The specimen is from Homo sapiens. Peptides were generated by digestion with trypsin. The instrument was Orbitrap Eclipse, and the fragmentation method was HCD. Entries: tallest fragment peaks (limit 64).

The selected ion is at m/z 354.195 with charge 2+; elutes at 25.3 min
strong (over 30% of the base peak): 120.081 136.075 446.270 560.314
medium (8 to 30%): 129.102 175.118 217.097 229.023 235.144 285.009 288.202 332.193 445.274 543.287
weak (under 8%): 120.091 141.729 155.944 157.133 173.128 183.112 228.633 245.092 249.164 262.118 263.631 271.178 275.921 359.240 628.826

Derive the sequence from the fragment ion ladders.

Precursor record: m/z 354.195 | charge 2+ | neutral mass 706.375 Da.

Here is the y series, read from the C-terminus and starting from water plus a proton (19.018):
y1 175.118: +156.100 = R
y3 359.240: +184.122 = a gap that fits A + L/I (order open)
y4 446.270: +87.030 = S
y ion 560.314: +114.044 = maybe N, or G + G
Gap from the last y ion to MH+: 147.07 = F

Combined: F[gap 114.044]S[gap 184.122]R. These steps give only the mass of each gap.

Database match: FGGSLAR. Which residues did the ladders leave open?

114.044 Da is GG, whose residues add up to 114.043.
184.122 Da is LA, whose residues add up to 184.121.
The whole peptide comes to 706.376 Da, against 706.375 measured.

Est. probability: 0.90
Marked peaks: 120.081 F immonium; 175.118 y1; 262.118 b3; 359.240 y3; 446.270 y4; 543.287 y6-NH3; 560.314 y6